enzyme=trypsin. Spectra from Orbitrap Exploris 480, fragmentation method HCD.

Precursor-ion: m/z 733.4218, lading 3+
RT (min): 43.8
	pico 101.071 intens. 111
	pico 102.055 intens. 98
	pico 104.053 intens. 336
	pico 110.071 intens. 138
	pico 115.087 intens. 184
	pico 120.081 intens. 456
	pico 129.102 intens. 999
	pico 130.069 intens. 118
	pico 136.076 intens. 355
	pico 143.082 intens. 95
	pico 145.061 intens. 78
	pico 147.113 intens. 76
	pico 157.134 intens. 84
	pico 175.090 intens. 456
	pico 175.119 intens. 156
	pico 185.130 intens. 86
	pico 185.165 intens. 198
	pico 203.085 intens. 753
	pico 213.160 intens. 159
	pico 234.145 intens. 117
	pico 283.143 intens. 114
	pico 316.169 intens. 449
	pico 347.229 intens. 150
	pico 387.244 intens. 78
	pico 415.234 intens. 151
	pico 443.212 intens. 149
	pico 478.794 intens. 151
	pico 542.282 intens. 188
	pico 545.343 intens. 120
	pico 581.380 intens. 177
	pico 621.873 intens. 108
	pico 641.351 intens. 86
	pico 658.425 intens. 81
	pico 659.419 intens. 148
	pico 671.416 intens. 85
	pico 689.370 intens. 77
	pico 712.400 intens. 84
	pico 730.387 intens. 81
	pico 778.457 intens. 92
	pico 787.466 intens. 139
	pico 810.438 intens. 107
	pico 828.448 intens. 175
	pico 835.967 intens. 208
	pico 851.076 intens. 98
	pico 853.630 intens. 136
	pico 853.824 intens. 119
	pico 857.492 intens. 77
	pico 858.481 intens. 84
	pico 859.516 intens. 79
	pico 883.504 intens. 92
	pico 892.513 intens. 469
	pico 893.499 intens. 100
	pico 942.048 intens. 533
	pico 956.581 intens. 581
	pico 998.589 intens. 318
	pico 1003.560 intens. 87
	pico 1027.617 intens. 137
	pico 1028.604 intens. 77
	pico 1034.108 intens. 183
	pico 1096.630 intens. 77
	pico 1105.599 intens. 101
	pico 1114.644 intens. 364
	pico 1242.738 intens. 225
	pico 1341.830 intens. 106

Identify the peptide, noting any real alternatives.
MAIVLDDVVKSAPTVQAILSK [high]

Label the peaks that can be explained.
y1 +K (147.113); y2 +S (234.145); y3 +L (347.229); y6 +QAI (659.419); y8 +TV (859.516); y9 +P (956.581); y9^2 (478.794); y10 +A (1027.617); y11 +S (1114.644); y12 +K (1242.738); y12^2 (621.873); y13 +V (1341.830); y13^2 (671.416); y15^2 +DV (778.457); y16^2 +D (835.967); y17^2 +L (892.513); y18^2 +V (942.048); y19^2 +I (998.589); y20^2 +A (1034.108); b2 +MA (203.085); b3 +I (316.169); b4 +V (415.234); y1-18 (129.102); y11-18 (1096.630); y17-18^2 (883.504); a2 (175.090); a4 (387.244); int. AI-28 (157.134); int. AI (185.130); int. IV-28 (185.165); int. IV (213.160); int. VLDD (443.212); Q immonium (101.071); M immonium (104.053)

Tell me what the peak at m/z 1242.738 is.
The annotation at m/z 1242.738 is y12, which stands for the last 12 residues (KSAPTVQAILSK), charge 1+.

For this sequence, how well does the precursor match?
Calculated m/z 733.4203 implies an error of +2.0 ppm.

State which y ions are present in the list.
y1, y2, y3, y6, y8, y9, y10, y11, y12, y13, y15, y16, y17, y18, y19 and y20.